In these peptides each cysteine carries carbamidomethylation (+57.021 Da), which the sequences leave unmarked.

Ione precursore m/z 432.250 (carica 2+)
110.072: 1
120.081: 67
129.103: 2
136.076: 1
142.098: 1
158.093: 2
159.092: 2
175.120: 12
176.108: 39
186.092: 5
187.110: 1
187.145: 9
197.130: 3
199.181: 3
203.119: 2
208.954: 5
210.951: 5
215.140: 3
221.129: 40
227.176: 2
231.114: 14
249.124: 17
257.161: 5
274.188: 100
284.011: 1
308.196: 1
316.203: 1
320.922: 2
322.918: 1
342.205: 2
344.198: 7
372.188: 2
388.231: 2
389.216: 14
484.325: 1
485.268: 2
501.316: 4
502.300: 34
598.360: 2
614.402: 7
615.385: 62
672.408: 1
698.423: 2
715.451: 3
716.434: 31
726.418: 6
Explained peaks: 120.081 (Imm-F), 158.093 (y1-NH3), 175.120 (y1), 187.145 (int. TI-CO), 197.130 (int. TI-H2O), 199.181 (int. IL-CO), 215.140 (int. TI), 221.129 (a2), 227.176 (int. IL), 231.114 (b2-H2O), 249.124 (b2), 257.161 (y2-NH3), 274.188 (y2), 308.196 (y5(2+)), 342.205 (int. ILN(deam)), 344.198 (b3-H2O), 372.188 (y3-NH3), 389.216 (y3), 485.268 (y4-NH3), 502.300 (y4), 598.360 (y5-NH3), 615.385 (y5), 698.423 (y6-H2O), 716.434 (y6)
Proposed sequence: FTILN(deam)VR
Match probability: 90%
Molecular formula: C40H66N10O11; Theoretical neutral mass: 862.4913 Da; Explained intensity: 82%; Bond coverage: 6 of 6; Protein match: Tyrosine-protein phosphatase non-receptor type 9 (PTPN9, P43378); Location: 96-102; Species: Homo sapiens; Observed mass: 862.485 Da; Residues whose order the peaks leave open: none

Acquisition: The origin of the sample is Homo sapiens. Digestion: trypsin. Ions fragmented via HCD.